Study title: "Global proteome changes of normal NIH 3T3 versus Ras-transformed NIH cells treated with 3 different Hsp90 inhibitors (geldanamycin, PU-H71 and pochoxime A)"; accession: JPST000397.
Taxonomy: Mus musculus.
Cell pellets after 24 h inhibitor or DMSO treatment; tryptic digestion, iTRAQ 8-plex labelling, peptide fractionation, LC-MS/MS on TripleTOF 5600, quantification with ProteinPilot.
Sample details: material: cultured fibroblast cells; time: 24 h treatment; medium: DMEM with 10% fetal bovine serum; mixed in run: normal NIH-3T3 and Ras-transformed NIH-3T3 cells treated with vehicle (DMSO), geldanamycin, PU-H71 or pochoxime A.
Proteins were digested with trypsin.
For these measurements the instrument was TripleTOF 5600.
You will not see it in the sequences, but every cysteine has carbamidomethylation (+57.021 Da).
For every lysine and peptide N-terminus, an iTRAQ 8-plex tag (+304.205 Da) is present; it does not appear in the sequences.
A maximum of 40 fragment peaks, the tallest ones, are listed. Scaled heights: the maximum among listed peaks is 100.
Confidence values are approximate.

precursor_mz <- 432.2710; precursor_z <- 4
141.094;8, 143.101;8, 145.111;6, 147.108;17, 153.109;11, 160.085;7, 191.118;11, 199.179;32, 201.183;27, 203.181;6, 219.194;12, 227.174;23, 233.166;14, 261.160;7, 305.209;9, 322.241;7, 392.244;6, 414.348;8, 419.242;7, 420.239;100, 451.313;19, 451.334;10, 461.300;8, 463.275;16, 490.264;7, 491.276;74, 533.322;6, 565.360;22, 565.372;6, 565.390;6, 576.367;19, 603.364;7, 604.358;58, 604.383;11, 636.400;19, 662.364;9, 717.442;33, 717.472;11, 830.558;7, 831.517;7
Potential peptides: {"DALLLIFANK": "50%", "DAIILIFANK": "50%"}
Precursor neutral mass: 1725.055 Da
Peak identities (best match): 451.31 y1 | 565.36 y2 | 636.40 y3 | 420.24 b1 | 491.28 b2 | 604.36 b3 | 717.44 b4 | 463.28 a2 | 576.37 a3 | 199.18 int(LL-CO) | 227.17 int(LL) | 233.17 int(IF-CO) | 261.16 int(IF) | 305.21 cleaved tag